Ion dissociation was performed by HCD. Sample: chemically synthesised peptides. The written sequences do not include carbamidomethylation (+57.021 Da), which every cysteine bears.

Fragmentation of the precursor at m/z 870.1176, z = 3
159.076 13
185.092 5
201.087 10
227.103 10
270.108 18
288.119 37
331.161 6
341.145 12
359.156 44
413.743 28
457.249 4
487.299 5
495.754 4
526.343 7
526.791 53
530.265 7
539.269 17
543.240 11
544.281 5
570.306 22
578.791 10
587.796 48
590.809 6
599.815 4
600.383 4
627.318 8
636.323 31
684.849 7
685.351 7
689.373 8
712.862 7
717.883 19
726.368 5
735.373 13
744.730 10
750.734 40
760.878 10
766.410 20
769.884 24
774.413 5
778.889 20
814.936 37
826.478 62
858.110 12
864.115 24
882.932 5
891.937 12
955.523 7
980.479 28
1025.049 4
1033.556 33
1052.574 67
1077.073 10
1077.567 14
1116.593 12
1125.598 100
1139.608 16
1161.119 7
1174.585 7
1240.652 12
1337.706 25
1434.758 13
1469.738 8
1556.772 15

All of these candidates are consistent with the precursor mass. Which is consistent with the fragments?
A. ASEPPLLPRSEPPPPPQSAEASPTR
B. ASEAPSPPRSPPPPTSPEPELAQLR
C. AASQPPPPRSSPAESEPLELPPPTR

The peptide is ASEAPSPPRSPPPPTSPEPELAQLR (B). Looking at matched b and y ions, we get 3 for A, 34 for B and 1 for C.

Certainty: 0.99
Fragment ions:
mz,ion
487.299,y4
600.383,y5
826.478,y7
413.743,y7 2+
955.523,y8
1052.574,y9
526.791,y9 2+
1139.608,y10
570.306,y10 2+
1240.652,y11
1337.706,y12
1434.758,y13
717.883,y13 2+
766.410,y14 2+
814.936,y15 2+
1033.556,y19 2+
1077.073,y20 2+
1125.598,y21 2+
1161.119,y22 2+
774.413,y22 3+
159.076,b2
288.119,b3
359.156,b4
543.240,b6
980.479,b10
539.269,b11 2+
1174.585,b12
587.796,b12 2+
636.323,b13 2+
684.849,b14 2+
1469.738,b15
735.373,b15 2+
1556.772,b16
778.889,b16 2+
891.937,b18 2+
1025.049,y19-NH3 2+
1116.593,y21-H2O 2+
270.108,b3-H2O
341.145,b4-H2O
530.265,b11-H2O 2+
578.791,b12-H2O 2+
627.318,b13-H2O 2+
726.368,b15-H2O 2+
769.884,b16-H2O 2+
882.932,b18-H2O 2+
331.161,a4
864.115,p-H2O 3+
185.092,int. PS
201.087,int. EA
227.103,int. PE
685.351,b14 2+ iso1
1077.567,y20 2+ iso1